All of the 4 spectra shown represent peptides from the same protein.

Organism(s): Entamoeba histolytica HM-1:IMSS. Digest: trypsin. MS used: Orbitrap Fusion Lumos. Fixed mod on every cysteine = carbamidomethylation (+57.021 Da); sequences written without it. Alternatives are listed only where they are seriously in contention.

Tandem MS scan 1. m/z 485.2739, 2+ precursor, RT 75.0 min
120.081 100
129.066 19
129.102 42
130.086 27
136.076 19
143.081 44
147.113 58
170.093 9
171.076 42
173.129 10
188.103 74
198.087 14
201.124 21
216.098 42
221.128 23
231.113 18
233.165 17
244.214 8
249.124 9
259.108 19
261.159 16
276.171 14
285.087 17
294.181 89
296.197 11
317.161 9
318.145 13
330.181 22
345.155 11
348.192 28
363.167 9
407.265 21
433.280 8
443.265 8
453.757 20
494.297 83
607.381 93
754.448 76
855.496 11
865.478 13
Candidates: {"NTFLSIFK": "almost certain, 99%"}
Peak identities: 120.081 immonium F; 129.102 y1-H2O+; 130.086 y1-NH3+; 147.113 y1+; 173.129 int LS-CO; 188.103 a2+; 198.087 b2-H2O+; 201.124 int LS; 216.098 b2+; 221.128 int TF-CO; 231.113 int TF-H2O; 233.165 int FL-CO; 249.124 int TF; 261.159 int FL; 276.171 y2-H2O+; 294.181 y2+; 330.181 int FLS-H2O; 345.155 b3-H2O+; 348.192 int FLS; 363.167 b3+; 407.265 y3+; 494.297 y4+; 607.381 y5+; 754.448 y6+; 855.496 y7+

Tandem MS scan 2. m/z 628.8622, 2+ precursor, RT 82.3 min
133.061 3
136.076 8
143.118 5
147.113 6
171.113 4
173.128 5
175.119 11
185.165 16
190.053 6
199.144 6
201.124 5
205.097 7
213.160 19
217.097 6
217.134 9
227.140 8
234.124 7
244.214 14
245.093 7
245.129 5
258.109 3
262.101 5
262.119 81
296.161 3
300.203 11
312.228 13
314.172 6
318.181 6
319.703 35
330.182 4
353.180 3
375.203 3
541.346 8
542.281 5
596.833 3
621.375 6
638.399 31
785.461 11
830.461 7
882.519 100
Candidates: {"FNIPFPPIVGR": "almost certain, 99%"}
Peak identities: 175.119 y1+; 185.165 int IV-CO; 213.160 int IV; 217.134 int PF-CO; 234.124 a2+; 245.093 b2-NH3+; 245.129 int PF; 262.119 b2+; 319.703 y6++; 375.203 b3+; 541.346 y5+; 621.375 y6-NH3+; 638.399 y6+; 785.461 y7+; 882.519 y8+

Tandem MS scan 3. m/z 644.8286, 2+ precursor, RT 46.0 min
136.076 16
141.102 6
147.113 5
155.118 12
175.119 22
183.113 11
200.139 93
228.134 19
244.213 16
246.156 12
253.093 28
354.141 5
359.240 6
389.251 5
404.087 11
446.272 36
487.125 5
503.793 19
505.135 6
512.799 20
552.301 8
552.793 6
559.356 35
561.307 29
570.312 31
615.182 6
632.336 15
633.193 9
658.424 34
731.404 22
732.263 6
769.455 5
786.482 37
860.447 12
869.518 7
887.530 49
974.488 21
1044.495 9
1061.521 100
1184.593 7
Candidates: {"NISNEVNETIR": "almost certain, 99%"}
Peak identities: 175.119 y1+; 200.139 a2+; 228.134 b2+; 389.251 y3+; 632.336 y5+; 731.404 y6+; 860.447 y7+; 974.488 y8+; 1044.495 y9-NH3+; 1061.521 y9+

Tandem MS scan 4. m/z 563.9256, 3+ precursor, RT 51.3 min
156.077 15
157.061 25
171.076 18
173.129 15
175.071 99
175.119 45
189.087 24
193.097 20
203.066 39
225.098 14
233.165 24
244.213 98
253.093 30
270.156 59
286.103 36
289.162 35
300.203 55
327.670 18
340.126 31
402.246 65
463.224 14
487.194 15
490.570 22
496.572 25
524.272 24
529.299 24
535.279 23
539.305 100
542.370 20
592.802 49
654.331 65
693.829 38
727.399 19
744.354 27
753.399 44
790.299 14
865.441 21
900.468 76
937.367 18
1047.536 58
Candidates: {"DSTSDHFFVDHINR": "almost certain, 99%"}
Peak identities: 171.076 int ST-H2O; 175.071 a2+; 175.119 y1+; 189.087 int ST; 203.066 b2+; 225.098 int DH-CO; 253.093 int DH; 270.156 y4++; 286.103 b3-H2O+; 289.162 y2+; 327.670 y5++; 340.126 int SDH; 402.246 y3+; 487.194 int SDHF; 496.572 y12+++; 524.272 y8++; 539.305 y4+; 592.802 y9++; 654.331 y5+; 693.829 y11++; 744.354 y12++; 753.399 y6+; 790.299 b7+; 900.468 y7+; 937.367 b8+; 1047.536 y8+

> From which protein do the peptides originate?
Arrestin C-terminal-like domain-containing protein (EHI_167660, C4M7Z8).

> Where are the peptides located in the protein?
FNIPFPPIVGR (58-68), NTFLSIFK (245-252), NISNEVNETIR (254-264), DSTSDHFFVDHINR (362-375).

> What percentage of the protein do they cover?
Out of 649 residues, 44; that is 7%.